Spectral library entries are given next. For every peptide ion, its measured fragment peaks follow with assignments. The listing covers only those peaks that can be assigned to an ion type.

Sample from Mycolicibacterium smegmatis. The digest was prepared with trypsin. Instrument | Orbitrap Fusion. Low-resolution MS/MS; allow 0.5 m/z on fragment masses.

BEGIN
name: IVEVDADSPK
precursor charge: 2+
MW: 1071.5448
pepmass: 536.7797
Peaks
'185.14','100' "a2"; '213.17','38' "b2"; '226.18','11' "y2-H2O"
'244.16','28' "y2"; '331.20','31' "y3"; '446.27','17' "y4"
'517.25','22' "y5"; '632.31','30' "y6"; '731.38','33' "y7"
'732.23','12' "y7 13C"; '842.39','18' "y8-H2O"; '860.47','79' "y8"
'861.37','26' "y8 13C"; '959.48','22' "y9"
END
Posterior probability: 0.99

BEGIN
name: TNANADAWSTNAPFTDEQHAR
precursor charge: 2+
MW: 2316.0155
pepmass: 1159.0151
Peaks
'175.14','32' "y1"; '216.20','29' "b2"; '246.19','19' "y2"
'287.23','29' "b3"; '383.21','23' "y3 or b4-H2O"; '401.28','13' "b4"
'472.19','14' "b5"; '511.43','15' "y4"; '570.22','14' "b6-NH3"
'623.25','14' "y5-NH3"; '640.33','39' "y5"; '658.19','18' "b7"
'844.48','19' "b8"; '856.50','24' "y7"; '1100.58','100' "y9"
'1101.60','32' "y9 13C"; '1171.61','20' "y10"; '1285.58','19' "y11"
'1386.80','16' "y12"
END
Posterior probability: 0.99

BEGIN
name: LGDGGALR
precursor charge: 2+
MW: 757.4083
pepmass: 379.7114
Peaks
'143.11','22' "a2"; '157.13','80' "y1-H2O"; '171.13','17' "b2"
'175.13','91' "y1"; '416.18','17' "y4"; '473.30','100' "y5"
'474.31','17' "y5 13C"; '588.36','39' "y6"; '645.34','85' "y7"
'646.21','19' "y7 13C"
END
Posterior probability: 0.99